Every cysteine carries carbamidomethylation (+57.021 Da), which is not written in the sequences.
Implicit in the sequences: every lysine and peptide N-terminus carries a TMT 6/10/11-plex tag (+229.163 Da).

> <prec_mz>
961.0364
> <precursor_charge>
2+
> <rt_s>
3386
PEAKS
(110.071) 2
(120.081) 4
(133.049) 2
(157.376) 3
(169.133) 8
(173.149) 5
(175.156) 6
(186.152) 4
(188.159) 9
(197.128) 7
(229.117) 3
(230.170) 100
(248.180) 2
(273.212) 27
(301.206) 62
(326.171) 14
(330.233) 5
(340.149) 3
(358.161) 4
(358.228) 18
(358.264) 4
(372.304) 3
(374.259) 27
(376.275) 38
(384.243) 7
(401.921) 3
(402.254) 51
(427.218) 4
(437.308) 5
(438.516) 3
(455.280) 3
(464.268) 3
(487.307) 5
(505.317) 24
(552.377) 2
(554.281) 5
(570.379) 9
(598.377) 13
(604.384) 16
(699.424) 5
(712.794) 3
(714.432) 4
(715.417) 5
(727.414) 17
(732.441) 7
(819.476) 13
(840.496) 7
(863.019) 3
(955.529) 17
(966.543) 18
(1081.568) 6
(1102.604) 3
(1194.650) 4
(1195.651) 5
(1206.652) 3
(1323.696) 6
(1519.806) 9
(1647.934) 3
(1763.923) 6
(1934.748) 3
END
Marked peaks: 376.275 is y(1) +K, 505.317 is y(2) +E, 604.384 is y(3) +V, 732.441 is y(4) +Q, 819.476 is y(5) +S, 966.543 is y(6) +F, 1081.568 is y(7) +D, 1194.650 is y(8) +L, 1323.696 is y(9) +E, 1519.806 is y(11) +PV, 301.206 is b(1) +A, 402.254 is b(2) +T, 598.377 is b(4) +PV, 727.414 is b(5) +E, 840.496 is b(6) +L, 955.529 is b(7) +D, 1102.604 is b(8) +F, 358.264 is y(1)-H2O, 487.307 is y(2)-H2O, 714.432 is y(4)-H2O, 715.417 is y(4)-NH3, 384.243 is b(2)-H2O, 273.212 is a(1), 374.259 is a(2), 570.379 is a(4), 699.424 is a(5), 169.133 is int PV-CO, 197.128 is int PV, 229.117 is int VE, 326.171 is int PVE, 340.149 is int ELD-H2O, 358.161 is int ELD, 427.218 is int TPVE, 554.281 is int PVELD, 120.081 is immonium F, 230.170 is intact tag, 1195.651 is y(8) iso1
Best hit: ATPVELDFSQVEK - confident
Modified residues: only the fixed ones
Explained intensity: 85%
Bonds covered: 11 of 12
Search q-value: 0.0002
Neutral mass: 1920.058 Da
Stretches of unproven order: P3-V4

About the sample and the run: Protein cleavage by trypsin.